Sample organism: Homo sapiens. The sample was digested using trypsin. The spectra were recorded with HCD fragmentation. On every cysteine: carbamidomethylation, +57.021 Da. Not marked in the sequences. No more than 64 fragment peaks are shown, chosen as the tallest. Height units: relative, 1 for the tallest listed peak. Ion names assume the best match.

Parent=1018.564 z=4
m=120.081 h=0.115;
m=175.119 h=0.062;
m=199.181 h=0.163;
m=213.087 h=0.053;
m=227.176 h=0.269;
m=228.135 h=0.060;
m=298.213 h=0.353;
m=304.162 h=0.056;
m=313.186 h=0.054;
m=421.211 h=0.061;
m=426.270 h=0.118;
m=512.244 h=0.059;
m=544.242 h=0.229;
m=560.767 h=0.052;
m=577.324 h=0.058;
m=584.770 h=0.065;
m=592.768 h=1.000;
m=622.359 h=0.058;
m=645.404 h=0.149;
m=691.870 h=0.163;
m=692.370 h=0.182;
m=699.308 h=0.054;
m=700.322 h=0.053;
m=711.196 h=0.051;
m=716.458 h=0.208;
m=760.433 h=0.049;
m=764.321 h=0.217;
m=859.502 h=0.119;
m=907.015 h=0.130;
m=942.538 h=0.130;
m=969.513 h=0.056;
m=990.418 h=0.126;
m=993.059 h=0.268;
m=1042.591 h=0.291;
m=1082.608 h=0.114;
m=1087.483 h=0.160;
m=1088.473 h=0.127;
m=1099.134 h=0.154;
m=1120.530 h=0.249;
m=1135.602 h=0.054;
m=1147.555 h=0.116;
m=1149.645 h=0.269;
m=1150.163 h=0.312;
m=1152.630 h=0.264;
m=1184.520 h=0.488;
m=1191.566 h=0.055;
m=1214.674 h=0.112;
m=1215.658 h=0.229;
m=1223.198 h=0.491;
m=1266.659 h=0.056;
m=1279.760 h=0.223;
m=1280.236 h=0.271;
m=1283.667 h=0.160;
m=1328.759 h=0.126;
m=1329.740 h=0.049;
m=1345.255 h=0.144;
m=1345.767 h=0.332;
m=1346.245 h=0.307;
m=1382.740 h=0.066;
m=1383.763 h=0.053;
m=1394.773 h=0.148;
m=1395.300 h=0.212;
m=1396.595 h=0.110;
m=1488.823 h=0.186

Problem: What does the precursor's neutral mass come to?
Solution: 4070.227 Da, calculated as (m/z − 1.00728) × 4.

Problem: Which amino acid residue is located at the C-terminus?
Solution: R (arginine).

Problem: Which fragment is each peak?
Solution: y1 +R 175.119, y5 645.404, y6 +D 760.433, y7 +V 859.502, y10 +NEI 1215.658, y11 +L 1328.759, y15^2 907.015, y16^2 +A 942.538, y17^2 +T 993.059, y18^2 +V 1042.591, y19^2 +L 1099.134, y20^2 +T 1149.645, y21^2 +F 1223.198, y23^2 +MI 1345.255, y24^2 +V 1394.773, y26^2 +GM 1488.823, b2 +LL 227.176, b3 +A 298.213, b11 1152.630, b12 +M 1283.667, b13 +V 1382.740, y21-NH3^2 1214.674, b11-NH3 1135.602, a2 199.181, internal NL 228.135, internal ALQ 313.186, internal LALQ 426.270, immonium F 120.081, y23^2 M+1 1345.767

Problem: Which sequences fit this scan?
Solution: LLALQAEENLGMVMIFTLVTAVQEKLNEIVDQIKTR [99%]

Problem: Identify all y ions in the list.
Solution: y1, y5, y6, y7, y10, y11, y15, y16, y17, y18, y19, y20, y21, y23, y24 and y26.

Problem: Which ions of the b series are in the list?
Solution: b2, b3, b11, b12 and b13.

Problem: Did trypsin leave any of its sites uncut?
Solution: 2 found, after K25 and K34.

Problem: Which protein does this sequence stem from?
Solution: RWD domain-containing protein 1 (RWDD1, Q9H446), residues 86 to 121.